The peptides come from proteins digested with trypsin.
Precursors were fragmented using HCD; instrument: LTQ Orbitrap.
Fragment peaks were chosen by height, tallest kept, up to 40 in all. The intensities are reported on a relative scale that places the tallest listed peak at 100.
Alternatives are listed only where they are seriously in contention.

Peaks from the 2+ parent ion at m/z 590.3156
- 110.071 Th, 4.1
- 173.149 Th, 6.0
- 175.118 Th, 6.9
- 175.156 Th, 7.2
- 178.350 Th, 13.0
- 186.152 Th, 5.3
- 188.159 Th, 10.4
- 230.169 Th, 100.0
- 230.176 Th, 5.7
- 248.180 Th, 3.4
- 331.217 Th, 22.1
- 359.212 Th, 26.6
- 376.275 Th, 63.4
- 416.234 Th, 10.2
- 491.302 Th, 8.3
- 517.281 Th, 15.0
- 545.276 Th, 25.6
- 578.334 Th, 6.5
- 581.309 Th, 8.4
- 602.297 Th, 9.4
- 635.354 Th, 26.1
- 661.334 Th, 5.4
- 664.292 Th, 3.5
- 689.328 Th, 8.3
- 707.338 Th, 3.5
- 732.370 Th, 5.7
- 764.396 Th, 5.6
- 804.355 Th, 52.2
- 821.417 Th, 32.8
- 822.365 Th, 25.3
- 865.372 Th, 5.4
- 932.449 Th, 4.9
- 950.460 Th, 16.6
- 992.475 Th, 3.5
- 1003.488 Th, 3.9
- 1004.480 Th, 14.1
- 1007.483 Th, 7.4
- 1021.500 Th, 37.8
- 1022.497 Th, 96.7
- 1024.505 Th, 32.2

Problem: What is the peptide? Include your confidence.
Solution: [+229.1629]-EGEGSDK[+229.1629]
ID confidence: very high, 99%

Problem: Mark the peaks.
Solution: tag ion = 230.169 | a1 = 331.217 | b1 = 359.212 | y1 = 376.275 | b2 = 416.234 | y2 = 491.302 | a3 = 517.281 | b3 = 545.276 | y3 = 578.334 | precursor-H2O++ = 581.309 | b4 = 602.297 | y4 = 635.354 | a5 = 661.334 | b5 = 689.328 | y5 = 764.396 | b6 = 804.355 | y6 = 821.417